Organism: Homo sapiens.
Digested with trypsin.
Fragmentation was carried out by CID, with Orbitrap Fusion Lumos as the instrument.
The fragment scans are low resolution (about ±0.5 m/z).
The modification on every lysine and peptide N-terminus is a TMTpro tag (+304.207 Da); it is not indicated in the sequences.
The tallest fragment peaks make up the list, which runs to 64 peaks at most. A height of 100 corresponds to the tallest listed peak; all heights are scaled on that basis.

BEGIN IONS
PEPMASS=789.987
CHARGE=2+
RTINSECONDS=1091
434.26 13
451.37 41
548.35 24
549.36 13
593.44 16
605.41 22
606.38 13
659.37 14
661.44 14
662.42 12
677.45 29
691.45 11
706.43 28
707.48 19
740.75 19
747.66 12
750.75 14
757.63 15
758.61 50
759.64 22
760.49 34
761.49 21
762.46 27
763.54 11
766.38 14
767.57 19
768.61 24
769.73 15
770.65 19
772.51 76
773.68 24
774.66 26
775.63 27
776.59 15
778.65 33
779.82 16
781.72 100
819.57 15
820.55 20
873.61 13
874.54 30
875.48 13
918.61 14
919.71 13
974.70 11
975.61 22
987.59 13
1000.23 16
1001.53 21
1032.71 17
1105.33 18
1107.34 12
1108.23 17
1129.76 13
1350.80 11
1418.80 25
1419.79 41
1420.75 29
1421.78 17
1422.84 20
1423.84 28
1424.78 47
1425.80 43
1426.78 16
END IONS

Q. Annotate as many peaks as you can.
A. 451.37: y1, 605.41: y3, 706.43: y4, 819.57: y5, 918.61: y6, 434.26: b1, 661.44: b3, 760.49: b4, 873.61: b5, 974.70: b6, 548.35: b2 or y2, 761.49: b4 iso1

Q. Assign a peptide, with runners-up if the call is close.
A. ENLVLTGPK
How sure: near certain

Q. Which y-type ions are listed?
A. y1, y3, y4, y5 and y6.

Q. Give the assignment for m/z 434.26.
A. The ion observed at m/z 434.26 is b1. It represents the first residue (E), charge 1+.